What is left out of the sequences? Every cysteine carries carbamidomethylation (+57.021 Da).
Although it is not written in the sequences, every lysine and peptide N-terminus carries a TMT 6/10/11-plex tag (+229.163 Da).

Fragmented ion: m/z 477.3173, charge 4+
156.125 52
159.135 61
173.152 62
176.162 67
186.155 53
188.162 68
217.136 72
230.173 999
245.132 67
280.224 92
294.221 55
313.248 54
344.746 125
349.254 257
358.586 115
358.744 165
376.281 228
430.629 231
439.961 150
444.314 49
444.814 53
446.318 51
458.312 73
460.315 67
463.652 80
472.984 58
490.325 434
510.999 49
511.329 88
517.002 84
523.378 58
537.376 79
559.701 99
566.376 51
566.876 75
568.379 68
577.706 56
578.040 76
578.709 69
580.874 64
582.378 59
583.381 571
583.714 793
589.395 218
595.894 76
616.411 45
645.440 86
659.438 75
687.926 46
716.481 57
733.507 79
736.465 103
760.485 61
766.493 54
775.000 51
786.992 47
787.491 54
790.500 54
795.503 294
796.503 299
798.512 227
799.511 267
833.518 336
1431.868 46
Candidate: KEKPFVNK
Reliability: 99%
Elemental formula: C78[13C]16H156N16[15N]4O20; Precursor error: +9.3 ppm; Intensity explained: 38%; Precursor neutral mass: 1905.240 Da; Residues the ladder does not order: none
Matched peaks:
376.28: y1
490.33: y2
589.40: y3
736.47: y4
833.52: y5
595.89: y6^2+
294.22: b1^2+
716.48: b2
358.74: b2^2+
537.38: b3^2+
358.59: b3^3+
659.44: b5^2+
439.96: b5^3+
472.98: b6^3+
511.00: b7^3+
230.17: intact tag
511.33: b7^3+ isotope

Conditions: In terms of species, the sample is from Desulfitobacterium hafniense DCB-2. The sample: strain: DCB-2; material: cells; extract: OFF-Gel peptide fraction; fraction: 12. The enzyme used for digestion was trypsin. Instrument: Orbitrap Fusion Lumos; fragmentation: HCD.